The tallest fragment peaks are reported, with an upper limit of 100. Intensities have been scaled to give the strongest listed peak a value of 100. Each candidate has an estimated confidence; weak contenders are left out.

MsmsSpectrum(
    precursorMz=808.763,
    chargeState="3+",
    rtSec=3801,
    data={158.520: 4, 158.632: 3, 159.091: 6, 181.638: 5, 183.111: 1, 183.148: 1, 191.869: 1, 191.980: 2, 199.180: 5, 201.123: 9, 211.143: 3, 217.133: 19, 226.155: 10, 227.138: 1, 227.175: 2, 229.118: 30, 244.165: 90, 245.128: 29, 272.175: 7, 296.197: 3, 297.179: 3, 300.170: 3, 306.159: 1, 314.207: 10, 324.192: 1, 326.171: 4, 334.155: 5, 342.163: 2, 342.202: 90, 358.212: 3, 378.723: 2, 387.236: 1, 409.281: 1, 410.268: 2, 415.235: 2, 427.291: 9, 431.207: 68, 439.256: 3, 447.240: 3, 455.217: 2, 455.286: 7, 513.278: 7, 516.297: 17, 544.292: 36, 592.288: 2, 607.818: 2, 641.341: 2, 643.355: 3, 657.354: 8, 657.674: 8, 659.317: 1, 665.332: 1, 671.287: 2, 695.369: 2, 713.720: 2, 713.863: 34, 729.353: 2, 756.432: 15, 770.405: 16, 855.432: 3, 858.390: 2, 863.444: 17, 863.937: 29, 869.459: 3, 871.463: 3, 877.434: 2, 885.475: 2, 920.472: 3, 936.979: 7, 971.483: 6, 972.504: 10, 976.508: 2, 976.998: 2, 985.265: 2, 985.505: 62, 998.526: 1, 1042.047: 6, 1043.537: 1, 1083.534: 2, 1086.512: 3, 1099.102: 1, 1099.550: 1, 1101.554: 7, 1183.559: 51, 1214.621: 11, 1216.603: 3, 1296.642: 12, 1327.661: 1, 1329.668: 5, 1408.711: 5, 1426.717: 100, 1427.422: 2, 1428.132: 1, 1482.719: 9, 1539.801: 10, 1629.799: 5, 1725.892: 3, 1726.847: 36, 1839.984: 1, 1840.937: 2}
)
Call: LDILPFWLPDLETDIRQDPK
Match probability: 0.99
Close rivals: none in contention
Modifications: none
Matched intensity: 76%
Backbone bonds with an ion: 15 of 19
Measured neutral mass: 2423.267 Da
Interpreted peaks:
159.091: Imm-W
183.148: int. LP-CO
199.180: int. IL-CO
201.123: a2
211.143: int. LP
217.133: int. PF-CO
226.155: y2-H2O
227.138: y2-NH3
227.175: int. IL
229.118: b2
244.165: y2
245.128: int. PF
272.175: int. WL-CO
300.170: int. WL
306.159: int. FW-CO
314.207: a3
324.192: b3-H2O
326.171: int. LPD
334.155: int. FW
342.163: y3-NH3
342.202: b3
358.212: int. LPF
378.723: y6++
427.291: a4
431.207: int. PFW
439.256: int. DILP
447.240: int. FWL
455.286: b4
513.278: int. DIRQ
544.292: int. LPFW
607.818: y10++
641.341: int. PFWLP
643.355: y5
665.332: y11++
671.287: int. PDLETD
713.863: y12++
756.432: y6
770.405: y13++
863.444: y14++
871.463: y7
885.475: b7
936.979: y15++
972.504: y8
976.508: y16-H2O++
976.998: y16-NH3++
985.505: y16++
1042.047: y17++
1083.534: y9-H2O
1101.554: y9
1214.621: y10
1329.668: y11
1408.711: y12-H2O
1426.717: y12
1539.801: y13
1725.892: y14

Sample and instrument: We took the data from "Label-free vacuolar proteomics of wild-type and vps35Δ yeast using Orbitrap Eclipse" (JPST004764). Taxonomy: Saccharomyces cerevisiae. Conditions of this sample: strain: BY4741; material: isolated vacuoles; genotype: vps35 deletion; time: stationary phase. For digestion, trypsin was used. The mass spectrometer used was Orbitrap Eclipse, with HCD as the fragmentation method.